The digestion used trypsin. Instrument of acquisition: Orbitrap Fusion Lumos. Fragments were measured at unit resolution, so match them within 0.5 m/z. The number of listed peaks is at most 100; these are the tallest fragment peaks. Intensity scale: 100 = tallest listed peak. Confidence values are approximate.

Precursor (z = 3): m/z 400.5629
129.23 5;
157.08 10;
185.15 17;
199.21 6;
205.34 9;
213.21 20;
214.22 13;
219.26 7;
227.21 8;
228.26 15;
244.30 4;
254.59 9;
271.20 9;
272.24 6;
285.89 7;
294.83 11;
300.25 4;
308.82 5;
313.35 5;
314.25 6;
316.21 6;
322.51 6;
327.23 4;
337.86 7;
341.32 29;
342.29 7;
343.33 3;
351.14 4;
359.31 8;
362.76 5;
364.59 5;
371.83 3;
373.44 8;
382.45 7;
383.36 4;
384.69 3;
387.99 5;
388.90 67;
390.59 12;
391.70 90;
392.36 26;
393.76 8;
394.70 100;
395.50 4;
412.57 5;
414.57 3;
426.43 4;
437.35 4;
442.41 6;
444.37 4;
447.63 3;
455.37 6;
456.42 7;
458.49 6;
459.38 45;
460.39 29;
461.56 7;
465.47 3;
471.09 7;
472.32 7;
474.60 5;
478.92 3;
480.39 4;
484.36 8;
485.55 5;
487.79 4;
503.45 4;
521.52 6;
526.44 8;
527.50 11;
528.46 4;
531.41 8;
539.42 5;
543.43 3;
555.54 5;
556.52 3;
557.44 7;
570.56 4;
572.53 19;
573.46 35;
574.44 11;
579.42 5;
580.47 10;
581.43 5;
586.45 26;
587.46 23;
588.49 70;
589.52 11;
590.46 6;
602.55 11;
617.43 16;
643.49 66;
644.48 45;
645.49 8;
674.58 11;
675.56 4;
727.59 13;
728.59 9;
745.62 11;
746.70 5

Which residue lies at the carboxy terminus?
That is lysine (K).

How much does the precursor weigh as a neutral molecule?
Computed: 1198.667 Da. Method: (m/z − 1.00728) × 3.

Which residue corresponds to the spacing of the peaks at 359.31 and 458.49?
gap=99.18; residue=valine (V); residue mass=99.07

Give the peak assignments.
359.31 = y3 | 458.49 = y4 | 573.46 = y5 | 674.58 = y6 | 745.62 = y7 | 271.20 = b2 | 455.37 = b4 | 228.26 = b4²⁺ | 526.44 = b5 | 527.50 = b10²⁺ | 341.32 = y3-H2O | 394.70 = p-H2O³⁺ | 574.44 = y5 isotope | 675.56 = y6 isotope | 746.70 = y7 isotope

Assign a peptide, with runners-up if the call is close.
RNPSATDVVIK
Posterior probability: 0.99

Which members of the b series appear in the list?
b2, b4, b5 and b10.

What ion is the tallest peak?
m/z 394.70 is assigned as p-H2O³⁺, that is, the whole peptide after loss of water.

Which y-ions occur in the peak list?
y3, y4, y5, y6 and y7.